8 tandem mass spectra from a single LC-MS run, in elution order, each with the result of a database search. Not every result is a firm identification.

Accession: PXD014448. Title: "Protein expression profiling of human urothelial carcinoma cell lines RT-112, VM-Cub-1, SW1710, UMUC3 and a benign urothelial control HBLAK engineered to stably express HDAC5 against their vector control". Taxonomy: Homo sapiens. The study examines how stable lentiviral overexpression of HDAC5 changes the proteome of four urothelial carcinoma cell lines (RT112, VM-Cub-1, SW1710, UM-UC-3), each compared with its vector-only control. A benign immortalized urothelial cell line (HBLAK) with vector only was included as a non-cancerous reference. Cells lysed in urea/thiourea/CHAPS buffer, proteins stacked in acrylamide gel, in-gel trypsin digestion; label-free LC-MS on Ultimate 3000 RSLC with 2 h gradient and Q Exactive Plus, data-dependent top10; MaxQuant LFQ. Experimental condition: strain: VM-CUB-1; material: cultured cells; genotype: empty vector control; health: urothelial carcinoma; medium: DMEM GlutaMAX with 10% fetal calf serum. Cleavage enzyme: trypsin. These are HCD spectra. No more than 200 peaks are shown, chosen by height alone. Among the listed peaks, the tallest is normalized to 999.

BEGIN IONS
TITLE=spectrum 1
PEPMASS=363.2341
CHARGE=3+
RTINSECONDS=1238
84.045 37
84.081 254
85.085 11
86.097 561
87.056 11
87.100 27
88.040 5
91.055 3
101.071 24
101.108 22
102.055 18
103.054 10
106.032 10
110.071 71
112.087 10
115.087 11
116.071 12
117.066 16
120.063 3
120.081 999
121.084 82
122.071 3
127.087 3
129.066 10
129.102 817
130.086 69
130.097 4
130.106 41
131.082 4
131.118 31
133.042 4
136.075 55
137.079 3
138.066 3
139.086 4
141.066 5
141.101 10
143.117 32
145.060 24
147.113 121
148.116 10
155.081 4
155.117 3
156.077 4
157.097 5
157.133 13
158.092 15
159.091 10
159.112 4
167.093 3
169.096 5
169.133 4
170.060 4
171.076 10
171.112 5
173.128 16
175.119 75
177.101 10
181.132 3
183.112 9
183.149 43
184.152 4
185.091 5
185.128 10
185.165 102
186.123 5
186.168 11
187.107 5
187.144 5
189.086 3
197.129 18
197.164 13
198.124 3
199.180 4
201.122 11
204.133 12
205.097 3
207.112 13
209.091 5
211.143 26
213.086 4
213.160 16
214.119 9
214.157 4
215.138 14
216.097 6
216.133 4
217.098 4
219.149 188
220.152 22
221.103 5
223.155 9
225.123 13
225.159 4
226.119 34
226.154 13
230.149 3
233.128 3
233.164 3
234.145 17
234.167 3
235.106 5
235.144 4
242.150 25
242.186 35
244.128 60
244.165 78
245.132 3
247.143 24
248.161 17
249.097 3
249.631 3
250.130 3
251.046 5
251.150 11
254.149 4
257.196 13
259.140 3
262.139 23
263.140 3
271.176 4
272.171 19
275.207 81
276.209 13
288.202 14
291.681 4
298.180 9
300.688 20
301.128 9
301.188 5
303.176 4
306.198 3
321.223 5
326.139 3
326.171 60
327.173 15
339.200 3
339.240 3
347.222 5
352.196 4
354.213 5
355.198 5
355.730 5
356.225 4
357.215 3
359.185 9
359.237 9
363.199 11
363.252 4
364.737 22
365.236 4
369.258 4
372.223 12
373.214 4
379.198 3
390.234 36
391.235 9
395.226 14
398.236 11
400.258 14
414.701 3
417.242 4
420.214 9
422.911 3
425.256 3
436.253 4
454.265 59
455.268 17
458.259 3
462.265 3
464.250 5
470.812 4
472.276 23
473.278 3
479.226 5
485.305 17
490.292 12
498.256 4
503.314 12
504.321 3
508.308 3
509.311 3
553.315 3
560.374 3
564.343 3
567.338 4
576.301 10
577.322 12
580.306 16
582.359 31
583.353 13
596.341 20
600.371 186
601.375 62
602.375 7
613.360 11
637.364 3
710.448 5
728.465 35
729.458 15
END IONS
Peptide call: no peptide assigned

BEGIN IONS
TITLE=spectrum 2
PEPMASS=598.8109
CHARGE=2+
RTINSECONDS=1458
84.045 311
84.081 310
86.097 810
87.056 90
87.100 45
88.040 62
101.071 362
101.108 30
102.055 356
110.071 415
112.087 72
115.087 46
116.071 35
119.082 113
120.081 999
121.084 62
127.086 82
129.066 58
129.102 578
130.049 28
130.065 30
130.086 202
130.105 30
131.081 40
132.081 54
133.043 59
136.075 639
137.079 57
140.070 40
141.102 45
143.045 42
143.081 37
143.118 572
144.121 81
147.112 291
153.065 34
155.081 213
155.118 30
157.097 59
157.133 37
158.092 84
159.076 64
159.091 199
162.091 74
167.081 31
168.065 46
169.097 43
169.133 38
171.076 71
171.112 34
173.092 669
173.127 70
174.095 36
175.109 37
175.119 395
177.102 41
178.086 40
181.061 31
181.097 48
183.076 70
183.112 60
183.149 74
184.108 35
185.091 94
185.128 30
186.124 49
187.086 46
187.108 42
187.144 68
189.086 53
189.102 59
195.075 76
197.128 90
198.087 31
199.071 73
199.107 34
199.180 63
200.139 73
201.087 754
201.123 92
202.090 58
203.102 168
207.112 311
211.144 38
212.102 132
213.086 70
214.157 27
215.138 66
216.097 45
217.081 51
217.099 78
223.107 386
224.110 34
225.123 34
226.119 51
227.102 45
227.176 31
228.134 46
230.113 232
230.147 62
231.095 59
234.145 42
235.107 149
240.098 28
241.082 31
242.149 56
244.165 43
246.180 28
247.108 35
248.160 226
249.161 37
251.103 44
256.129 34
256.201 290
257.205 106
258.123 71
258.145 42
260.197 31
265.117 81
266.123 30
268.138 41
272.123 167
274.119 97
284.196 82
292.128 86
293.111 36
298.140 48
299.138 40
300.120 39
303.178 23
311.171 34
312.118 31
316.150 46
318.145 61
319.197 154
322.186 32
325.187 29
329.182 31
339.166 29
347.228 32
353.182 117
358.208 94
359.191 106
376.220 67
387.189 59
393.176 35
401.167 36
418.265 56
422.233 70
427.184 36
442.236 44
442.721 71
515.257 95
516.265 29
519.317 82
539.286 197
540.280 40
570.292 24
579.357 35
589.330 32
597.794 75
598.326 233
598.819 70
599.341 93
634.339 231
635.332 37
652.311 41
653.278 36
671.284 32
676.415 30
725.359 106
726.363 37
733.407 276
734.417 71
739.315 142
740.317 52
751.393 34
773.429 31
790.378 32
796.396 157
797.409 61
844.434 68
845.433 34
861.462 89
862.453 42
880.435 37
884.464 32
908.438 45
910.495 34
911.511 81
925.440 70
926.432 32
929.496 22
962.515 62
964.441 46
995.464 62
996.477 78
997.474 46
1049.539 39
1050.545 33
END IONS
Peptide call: FSTQVDTVATK
ID confidence: 99%
Calculated monoisotopic mass: 1195.6085 Da; Matched intensity: 27%; Organism: Homo sapiens
Fragment ions:
immonium F	120.081
y1-H2O	129.102
immonium Q	101.071
immonium Q-NH3	84.045
a2	207.112
immonium K-NH3	84.081
y1	147.112
y7	733.407
y6	634.339
y2	248.160
y1-NH3	130.086
y3	319.197
b2	235.107
y8	861.462
y5	519.317
b2-H2O	217.099
y8-H2O^2	422.233
y8-NH3	844.434
immonium F iso1	121.084
y2-H2O	230.147
immonium D	88.040
y9	962.515
b3-H2O	318.145
internal DTVA	387.189
y4	418.265
internal VDT-H2O	298.140
internal VDT	316.150
y10	1049.539
y2 iso1	249.161
internal TQV-H2O	311.171
y8-NH3 iso1	845.433
y10 iso1	1050.545
internal TQV	329.182
immonium K	101.108

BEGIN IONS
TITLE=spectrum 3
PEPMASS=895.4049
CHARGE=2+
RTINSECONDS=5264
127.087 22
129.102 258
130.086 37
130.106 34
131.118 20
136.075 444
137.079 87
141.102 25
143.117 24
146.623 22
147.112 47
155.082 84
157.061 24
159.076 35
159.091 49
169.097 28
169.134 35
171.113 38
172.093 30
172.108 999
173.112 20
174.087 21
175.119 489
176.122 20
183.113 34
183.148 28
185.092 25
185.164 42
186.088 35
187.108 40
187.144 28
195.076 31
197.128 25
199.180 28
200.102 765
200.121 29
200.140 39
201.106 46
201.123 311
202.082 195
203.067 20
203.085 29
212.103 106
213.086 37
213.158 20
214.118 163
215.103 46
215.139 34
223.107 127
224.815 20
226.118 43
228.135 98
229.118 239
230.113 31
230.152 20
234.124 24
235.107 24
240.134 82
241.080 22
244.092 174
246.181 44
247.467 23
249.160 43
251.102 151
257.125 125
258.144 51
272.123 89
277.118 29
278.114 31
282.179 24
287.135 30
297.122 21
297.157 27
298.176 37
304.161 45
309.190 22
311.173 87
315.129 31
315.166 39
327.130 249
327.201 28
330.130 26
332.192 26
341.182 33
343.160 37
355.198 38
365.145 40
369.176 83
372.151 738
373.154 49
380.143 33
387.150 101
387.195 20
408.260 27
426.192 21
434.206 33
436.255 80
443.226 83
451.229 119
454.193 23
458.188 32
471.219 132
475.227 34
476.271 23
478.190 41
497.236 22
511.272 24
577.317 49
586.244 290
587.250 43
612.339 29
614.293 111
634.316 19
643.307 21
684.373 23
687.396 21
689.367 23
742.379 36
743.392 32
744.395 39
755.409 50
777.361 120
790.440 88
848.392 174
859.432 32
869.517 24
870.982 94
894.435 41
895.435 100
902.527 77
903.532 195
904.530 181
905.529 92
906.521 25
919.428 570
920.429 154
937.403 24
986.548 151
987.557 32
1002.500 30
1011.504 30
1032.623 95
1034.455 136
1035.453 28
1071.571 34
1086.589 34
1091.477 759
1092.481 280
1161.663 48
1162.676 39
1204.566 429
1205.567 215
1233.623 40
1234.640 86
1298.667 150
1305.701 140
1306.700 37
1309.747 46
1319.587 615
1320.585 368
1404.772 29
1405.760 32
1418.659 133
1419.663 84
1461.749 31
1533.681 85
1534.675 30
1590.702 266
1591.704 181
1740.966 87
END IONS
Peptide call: (+57.02)-AAGDVDIGDAAYYFER
ID confidence: 75%
Fragment ions:
a2	172.108
b2	200.102
y9	1091.477
b4	372.151
y11	1319.587
y7	919.428
y1	175.119
immonium Y	136.075
y10	1204.566
y11 iso1	1320.585
internal DI-CO	201.123
b6	586.244
y9 iso1	1092.481
y14	1590.702
internal DI	229.118
y10 iso1	1205.567
y14 iso1	1591.704
internal AGD	244.092
y6	848.392
y7 iso1	920.429
y8	1034.455
y12	1418.659
b5	471.219
b3	257.125
y5	777.361
y3	451.229
y4	614.293
internal GDVD	387.150
internal GDV	272.123
immonium Y iso1	137.079
y13	1533.681
y12 iso1	1419.663
a5	443.226
b4 iso1	373.154
internal DV	215.103
b2 iso1	201.106
y2	304.161
b6 iso1	587.250
internal DV-CO	187.108
internal IG	171.113
internal AGDV	343.160
y3-NH3	434.206
internal GDAA	315.129
y2-NH3	287.135
y13 iso1	1534.675
internal FE	277.118
y8 iso1	1035.453
internal DVD	330.130
internal AY	235.107
internal IG-CO	143.117
a2 iso1	173.112
y1 iso1	176.122

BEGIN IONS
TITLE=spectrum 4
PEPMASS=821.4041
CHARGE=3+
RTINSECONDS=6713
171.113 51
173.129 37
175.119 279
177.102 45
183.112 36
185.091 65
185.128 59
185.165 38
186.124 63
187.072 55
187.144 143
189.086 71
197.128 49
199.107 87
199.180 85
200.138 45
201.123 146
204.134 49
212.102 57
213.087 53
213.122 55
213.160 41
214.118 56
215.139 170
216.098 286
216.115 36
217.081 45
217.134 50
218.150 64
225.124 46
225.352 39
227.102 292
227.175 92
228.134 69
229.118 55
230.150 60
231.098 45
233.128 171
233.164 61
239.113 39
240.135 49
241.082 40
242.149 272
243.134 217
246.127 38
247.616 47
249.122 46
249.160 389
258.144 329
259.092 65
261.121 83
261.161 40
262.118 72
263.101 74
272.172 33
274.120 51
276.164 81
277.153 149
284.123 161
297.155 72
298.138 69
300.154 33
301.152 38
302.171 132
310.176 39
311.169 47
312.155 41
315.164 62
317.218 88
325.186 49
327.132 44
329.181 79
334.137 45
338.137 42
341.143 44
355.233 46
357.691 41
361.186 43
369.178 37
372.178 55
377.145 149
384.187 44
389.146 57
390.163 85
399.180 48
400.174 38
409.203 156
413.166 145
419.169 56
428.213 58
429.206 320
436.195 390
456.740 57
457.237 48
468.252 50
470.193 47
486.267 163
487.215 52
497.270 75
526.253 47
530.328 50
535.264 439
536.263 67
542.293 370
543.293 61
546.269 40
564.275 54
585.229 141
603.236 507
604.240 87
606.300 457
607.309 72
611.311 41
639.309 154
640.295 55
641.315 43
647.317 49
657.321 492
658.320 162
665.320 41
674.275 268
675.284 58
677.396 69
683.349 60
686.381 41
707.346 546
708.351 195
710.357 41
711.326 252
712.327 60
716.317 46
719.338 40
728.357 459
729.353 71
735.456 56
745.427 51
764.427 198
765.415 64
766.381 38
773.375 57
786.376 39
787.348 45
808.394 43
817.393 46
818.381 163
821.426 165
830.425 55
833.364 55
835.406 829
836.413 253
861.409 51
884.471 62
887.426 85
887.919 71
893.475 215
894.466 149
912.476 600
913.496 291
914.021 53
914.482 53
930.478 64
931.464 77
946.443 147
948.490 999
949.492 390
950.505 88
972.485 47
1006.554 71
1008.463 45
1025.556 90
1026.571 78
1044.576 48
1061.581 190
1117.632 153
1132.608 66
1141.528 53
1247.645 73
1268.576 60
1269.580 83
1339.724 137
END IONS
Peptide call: (+57.02)-ISGNLDAPEGGFDAILQTAVC(+57.02)TR
ID confidence: 75%
Fragment ions:
y8	948.490
y7	835.406
y6	707.346
internal PEGGFD	603.236
b6	657.321
b7	728.357
y5	606.300
y4	535.264
y3	436.195
y8 iso1	949.492
b5	542.293
b2	258.144
b4	429.206
internal PE	227.102
y1	175.119
internal LQ	242.149
y7 iso1	836.413
b7-NH3	711.326
y6 iso1	708.351
y9	1061.581
y7-NH3	818.381
b6 iso1	658.320
internal DAP	284.123
y7-H2O^2	409.203
b6-H2O	639.309
internal GGFD	377.145
internal LD-CO	201.123
internal DAPE	413.166
internal IL	227.175
internal PEGGFD iso1	604.240
internal PE-CO	199.107
internal IL-CO	199.180
y2	276.164
y8-NH3	931.464
internal FD	263.101
y11	1247.645
internal GGF	262.118
y5 iso1	607.309
b3-H2O	297.155
internal NL	228.134
internal APE	298.138
y4 iso1	536.263
y10	1132.608
y8-H2O	930.478
b3	315.164
b5 iso1	543.293
a2	230.150
b7-NH3 iso1	712.327
internal AI	185.128
y3-NH3	419.169
b6-NH3	640.295
internal DA	187.072
internal LD	229.118
b1	171.113
b2-H2O	240.135
y7-H2O	817.393
internal ILQ	355.233
internal FDA	334.137
internal NL-CO	200.138
internal PEGG	341.143
internal QTA	301.152
internal LDA	300.154

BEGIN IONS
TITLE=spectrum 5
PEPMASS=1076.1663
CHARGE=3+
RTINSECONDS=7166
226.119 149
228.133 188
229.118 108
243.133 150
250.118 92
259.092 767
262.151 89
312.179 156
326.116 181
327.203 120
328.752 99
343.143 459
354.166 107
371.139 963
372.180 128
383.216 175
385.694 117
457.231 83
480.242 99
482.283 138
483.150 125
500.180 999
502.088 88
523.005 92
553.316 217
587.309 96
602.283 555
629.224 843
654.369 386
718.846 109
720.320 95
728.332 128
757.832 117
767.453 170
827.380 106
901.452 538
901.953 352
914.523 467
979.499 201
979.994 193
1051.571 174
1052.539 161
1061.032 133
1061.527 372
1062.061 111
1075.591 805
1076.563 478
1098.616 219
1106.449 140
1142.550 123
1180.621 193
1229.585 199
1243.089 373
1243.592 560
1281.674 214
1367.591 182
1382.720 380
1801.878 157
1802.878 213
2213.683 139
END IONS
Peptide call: C(+57.02)N(-17.03)LEEISNYYGVSGFQTTEHFLTAVAHR
ID confidence: 75%
Fragment ions:
b4	500.180
b3	371.139
b5	629.224
internal EE	259.092
y22^2 iso1	1243.592
y16^2	901.452
y8	914.523
a3	343.143
y6	654.369
y12	1382.720
y22^2	1243.089
y16^2 iso1	901.953
y5	553.316
y11	1281.674
y16 iso1	1802.878
y18^2	979.499
y10	1180.621
y18^2 iso1	979.994
y3	383.216
y9	1051.571
y7	767.453
y16	1801.878
y2	312.179
internal LE	243.133
b9	1106.449
y4	482.283
y19^2	1061.032
b4-NH3	483.150
y20^2	1142.550

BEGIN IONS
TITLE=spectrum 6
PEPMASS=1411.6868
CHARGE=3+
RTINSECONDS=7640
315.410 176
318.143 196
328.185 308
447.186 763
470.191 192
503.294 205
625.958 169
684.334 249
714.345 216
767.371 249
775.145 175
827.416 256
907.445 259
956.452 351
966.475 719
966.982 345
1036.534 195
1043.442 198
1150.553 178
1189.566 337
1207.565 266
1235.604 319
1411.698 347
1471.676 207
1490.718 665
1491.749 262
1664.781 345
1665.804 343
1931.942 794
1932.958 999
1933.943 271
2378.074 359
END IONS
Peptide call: VLDIQEEEPSIWAETIPYGEPGISSPVSGGWDTSTWGLK as its M+2 isotope
ID confidence: 90%
Calculated monoisotopic mass: 4230.0321 Da; Matched intensity: 69%; Organism: Homo sapiens
Fragment ions:
y19 iso1	1932.958
y19	1931.942
internal PYGE	447.186
y19^2	966.475
y14	1490.718
b8	956.452
y19^2 iso1	966.982
y16	1664.781
y23^2	1189.566
b11-H2O	1235.604
b3	328.185
y11	1207.565
y8	907.445
b7	827.416
internal PSIWAE	684.334
y4	503.294
internal PYG	318.143
y10	1150.553

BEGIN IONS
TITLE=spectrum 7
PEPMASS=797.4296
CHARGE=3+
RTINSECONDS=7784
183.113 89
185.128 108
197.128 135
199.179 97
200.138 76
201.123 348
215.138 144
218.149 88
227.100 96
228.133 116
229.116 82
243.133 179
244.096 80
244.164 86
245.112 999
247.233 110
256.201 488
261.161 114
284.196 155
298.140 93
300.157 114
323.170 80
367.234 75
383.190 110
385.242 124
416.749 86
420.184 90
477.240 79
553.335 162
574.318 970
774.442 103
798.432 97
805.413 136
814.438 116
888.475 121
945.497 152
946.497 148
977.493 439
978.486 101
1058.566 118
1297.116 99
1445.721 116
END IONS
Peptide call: (+57.02)-ILTSVDQYLELIGNSLPGTTAK
ID confidence: 40%
Fragment ions:
y6	574.318
a2	256.201
b8	977.493
y2-NH3	201.123
internal LE	243.133
b5-H2O	553.335
b2	284.196
y10	945.497
y10 iso1	946.497
internal LT	215.138
internal LT-H2O	197.128
b3	385.242
y9	888.475
b7	814.438
y8	774.442
y2	218.149
y2-H2O	200.138
b3-H2O	367.234

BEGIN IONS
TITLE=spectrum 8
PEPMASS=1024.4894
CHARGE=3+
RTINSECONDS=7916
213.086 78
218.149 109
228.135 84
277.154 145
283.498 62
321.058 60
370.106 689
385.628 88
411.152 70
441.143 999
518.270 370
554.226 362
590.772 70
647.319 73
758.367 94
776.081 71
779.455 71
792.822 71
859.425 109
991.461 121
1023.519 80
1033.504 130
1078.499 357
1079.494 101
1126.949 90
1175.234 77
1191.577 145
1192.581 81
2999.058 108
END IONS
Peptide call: YLLGATEN(+0.98)GILC(+57.02)C(+57.02)WNLLSC(+57.02)ALEWNAK as its M+1 isotope
ID confidence: 90%
Calculated monoisotopic mass: 3069.4398 Da; Matched intensity: 33%; Organism: Homo sapiens
Fragment ions:
y4	518.270
y9	1078.499
b2	277.154
y10	1191.577
b10	1033.504
y8	991.461
y2	218.149
y9 iso1	1079.494
y10 iso1	1192.581
y5	647.319